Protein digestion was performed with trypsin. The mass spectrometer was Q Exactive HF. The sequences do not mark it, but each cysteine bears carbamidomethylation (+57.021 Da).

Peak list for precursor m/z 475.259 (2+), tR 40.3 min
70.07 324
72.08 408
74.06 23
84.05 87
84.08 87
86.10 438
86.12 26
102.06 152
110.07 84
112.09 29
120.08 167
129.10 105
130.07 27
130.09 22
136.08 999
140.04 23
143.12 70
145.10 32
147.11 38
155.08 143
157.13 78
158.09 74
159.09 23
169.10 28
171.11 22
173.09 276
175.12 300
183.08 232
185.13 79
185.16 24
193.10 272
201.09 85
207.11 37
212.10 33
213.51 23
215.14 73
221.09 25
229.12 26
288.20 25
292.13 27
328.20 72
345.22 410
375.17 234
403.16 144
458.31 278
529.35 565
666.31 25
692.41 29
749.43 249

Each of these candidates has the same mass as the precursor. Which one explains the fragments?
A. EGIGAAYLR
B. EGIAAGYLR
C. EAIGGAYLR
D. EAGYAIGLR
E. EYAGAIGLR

Candidate D. In terms of matched b and y ions, the counts are 2 for A, 2 for B, 4 for C, 7 for D and 5 for E.

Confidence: 0.99
Marked peaks: imm(E-H2O) at 84.05, imm(L/I) at 86.10, a1 at 102.06, imm(R-NH3) at 112.09, imm(Y) at 136.08, internal-IG-CO at 143.12, internal-AI-CO at 157.13, y1-NH3 at 158.09, internal-IG at 171.11, a2 at 173.09, y1 at 175.12, b2-H2O at 183.08, internal-AI at 185.13, internal-GY-CO at 193.10, b2 at 201.09, internal-GY at 221.09, internal-AGY at 292.13, y3-NH3 at 328.20, y3 at 345.22, b4-H2O at 403.16, y4 at 458.31, y5 at 529.35, y6 at 692.41, y7 at 749.43